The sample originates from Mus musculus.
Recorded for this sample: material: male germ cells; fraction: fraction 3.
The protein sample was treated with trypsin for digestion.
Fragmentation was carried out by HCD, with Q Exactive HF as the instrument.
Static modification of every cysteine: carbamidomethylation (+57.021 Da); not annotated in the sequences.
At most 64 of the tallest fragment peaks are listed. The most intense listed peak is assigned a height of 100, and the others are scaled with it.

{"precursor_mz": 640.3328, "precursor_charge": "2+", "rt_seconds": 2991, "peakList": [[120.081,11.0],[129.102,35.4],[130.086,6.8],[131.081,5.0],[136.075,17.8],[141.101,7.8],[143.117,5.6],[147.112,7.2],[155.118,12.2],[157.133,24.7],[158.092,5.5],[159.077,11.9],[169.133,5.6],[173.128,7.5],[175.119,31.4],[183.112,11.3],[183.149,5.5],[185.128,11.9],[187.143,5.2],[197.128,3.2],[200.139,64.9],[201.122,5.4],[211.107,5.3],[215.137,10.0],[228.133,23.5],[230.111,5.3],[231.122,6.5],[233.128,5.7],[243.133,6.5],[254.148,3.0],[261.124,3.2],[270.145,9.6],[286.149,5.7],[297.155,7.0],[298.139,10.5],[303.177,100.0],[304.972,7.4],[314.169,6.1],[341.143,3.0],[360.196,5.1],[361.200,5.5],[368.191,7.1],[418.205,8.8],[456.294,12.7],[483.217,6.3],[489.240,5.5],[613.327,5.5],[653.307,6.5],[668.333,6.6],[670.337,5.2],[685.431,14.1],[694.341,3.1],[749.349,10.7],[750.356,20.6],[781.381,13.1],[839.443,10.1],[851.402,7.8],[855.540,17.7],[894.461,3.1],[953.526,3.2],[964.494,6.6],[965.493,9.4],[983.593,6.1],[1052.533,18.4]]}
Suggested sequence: NISAISYIN(deam)QR, probability 0.99
PTMs: deamidation on N9 | Theoretical neutral mass: 1278.6568 Da | Share of listed intensity explained: 56% | Bond coverage: 8 of 10 | Protein's organism: Mus musculus | Precursor neutral mass: 1278.651 Da | Stretches of unproven order: N1-I2, Y7-I8
Peak assignments:
- int SA-CO, 131.081
- imm. Y, 136.075
- int AI-CO, 157.133
- y(1)-NH3, 158.092
- int SA, 159.077
- int IS-CO, 173.128
- y(1), 175.119
- int IS-H2O, 183.112
- int AI, 185.128
- a(2), 200.139
- int IS, 201.122
- b(2)-NH3, 211.107
- b(2), 228.133
- y(2)-NH3, 286.149
- b(3)-H2O, 297.155
- b(3)-NH3, 298.139
- y(2), 303.177
- b(4)-H2O, 368.191
- y(3), 418.205
- y(5), 694.341
- y(6), 781.381
- y(7), 894.461
- y(8), 965.493
- y(9), 1052.533